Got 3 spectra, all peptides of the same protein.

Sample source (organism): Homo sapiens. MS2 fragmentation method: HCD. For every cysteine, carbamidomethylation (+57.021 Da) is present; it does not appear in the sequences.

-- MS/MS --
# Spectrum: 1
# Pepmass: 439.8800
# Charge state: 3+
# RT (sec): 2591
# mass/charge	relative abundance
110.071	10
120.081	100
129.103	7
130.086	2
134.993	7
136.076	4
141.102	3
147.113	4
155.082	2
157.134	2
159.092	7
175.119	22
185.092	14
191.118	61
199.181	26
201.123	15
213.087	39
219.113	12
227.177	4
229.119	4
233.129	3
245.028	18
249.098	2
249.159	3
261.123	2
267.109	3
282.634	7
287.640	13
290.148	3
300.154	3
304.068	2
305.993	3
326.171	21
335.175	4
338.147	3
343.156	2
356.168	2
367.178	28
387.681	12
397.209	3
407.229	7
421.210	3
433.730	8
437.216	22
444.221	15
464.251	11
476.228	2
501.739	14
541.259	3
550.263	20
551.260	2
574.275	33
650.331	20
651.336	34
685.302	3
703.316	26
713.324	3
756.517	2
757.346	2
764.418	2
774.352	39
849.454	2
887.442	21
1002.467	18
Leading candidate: AFPDLAEHFDR
Match probability: 99%
Peak annotations: {"immonium H": 110.071, "immonium F": 120.081, "y1": 175.119, "int. PD-CO": 185.092, "a2": 191.118, "int. DL-CO": 201.123, "int. PD": 213.087, "b2": 219.113, "int. DL": 229.119, "int. EH-H2O": 249.098, "int. EH": 267.109, "y4^2": 287.640, "y2": 290.148, "int. DLA": 300.154, "int. PDL": 326.171, "int. AEH": 338.147, "y5-H2O^2": 343.156, "y9^3": 367.178, "y6^2": 387.681, "int. PDLA": 397.209, "y3": 437.216, "y7^2": 444.221, "y8^2": 501.739, "y9-H2O^2": 541.259, "y9^2": 550.263, "y4": 574.275, "y5-H2O": 685.302, "y5": 703.316, "y6": 774.352, "y7": 887.442, "y8": 1002.467}

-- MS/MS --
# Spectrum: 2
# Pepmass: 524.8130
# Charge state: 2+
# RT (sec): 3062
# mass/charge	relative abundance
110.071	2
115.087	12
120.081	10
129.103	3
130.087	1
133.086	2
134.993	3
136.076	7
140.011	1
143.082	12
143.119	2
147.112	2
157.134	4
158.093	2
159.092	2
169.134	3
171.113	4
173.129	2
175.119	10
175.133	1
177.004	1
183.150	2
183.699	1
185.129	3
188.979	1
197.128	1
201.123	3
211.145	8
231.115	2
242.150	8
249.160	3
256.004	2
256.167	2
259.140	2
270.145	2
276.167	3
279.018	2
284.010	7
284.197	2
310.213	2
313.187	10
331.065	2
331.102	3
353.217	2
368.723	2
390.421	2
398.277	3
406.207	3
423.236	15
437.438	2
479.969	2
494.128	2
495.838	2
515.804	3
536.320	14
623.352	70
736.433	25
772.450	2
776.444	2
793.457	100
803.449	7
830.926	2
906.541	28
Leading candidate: AALGLSLFTR
Match probability: 99%
Peak annotations: {"a2": 115.087, "immonium F": 120.081, "b2": 143.082, "int. LG-CO": 143.119, "int. AL-CO": 157.134, "y1-NH3": 158.093, "int. LG": 171.113, "int. LS-CO": 173.129, "y1": 175.119, "int. AL": 185.129, "int. LS": 201.123, "int. ALG": 242.150, "b3": 256.167, "y2-NH3": 259.140, "y2": 276.167, "int. LGL": 284.197, "b4": 313.187, "y6^2": 368.723, "y3-NH3": 406.207, "y3": 423.236, "precursor-H2O^2": 515.804, "y4": 536.320, "y5": 623.352, "y6": 736.433, "y7": 793.457, "y8": 906.541}

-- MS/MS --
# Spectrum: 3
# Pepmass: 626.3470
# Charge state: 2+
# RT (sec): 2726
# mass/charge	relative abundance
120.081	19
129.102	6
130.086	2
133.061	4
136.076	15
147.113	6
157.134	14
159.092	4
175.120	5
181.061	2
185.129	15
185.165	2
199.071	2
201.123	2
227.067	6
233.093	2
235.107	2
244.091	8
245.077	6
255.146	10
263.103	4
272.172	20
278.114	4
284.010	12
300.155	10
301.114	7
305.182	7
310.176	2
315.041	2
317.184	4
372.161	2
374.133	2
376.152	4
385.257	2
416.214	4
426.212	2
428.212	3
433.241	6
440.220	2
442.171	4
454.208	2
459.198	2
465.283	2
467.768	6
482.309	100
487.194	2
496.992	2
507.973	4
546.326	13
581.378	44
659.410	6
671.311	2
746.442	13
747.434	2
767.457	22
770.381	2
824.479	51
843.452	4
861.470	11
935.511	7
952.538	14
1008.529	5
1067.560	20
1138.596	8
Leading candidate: LADQGWVPLPR
Match probability: 99%
Peak annotations: {"a2": 157.134, "immonium W": 159.092, "y1": 175.120, "b2": 185.129, "int. DQ": 244.091, "y2-NH3": 255.146, "y2": 272.172, "b3": 300.155, "int. DQG": 301.114, "y3": 385.257, "b4": 428.212, "y4-NH3": 465.283, "y4": 482.309, "int. DQGW": 487.194, "y5": 581.378, "b6": 671.311, "y6": 767.457, "b7": 770.381, "y7": 824.479, "y8-NH3": 935.511, "y8": 952.538, "y9": 1067.560, "y10": 1138.596}

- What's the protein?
  Monocarboxylate transporter 11 (SLC16A11, Q8NCK7).

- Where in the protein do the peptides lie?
  AFPDLAEHFDR (62-72), AALGLSLFTR (232-241), LADQGWVPLPR (300-310).

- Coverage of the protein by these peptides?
  The protein has 471 residues and they cover 32 of them (7%).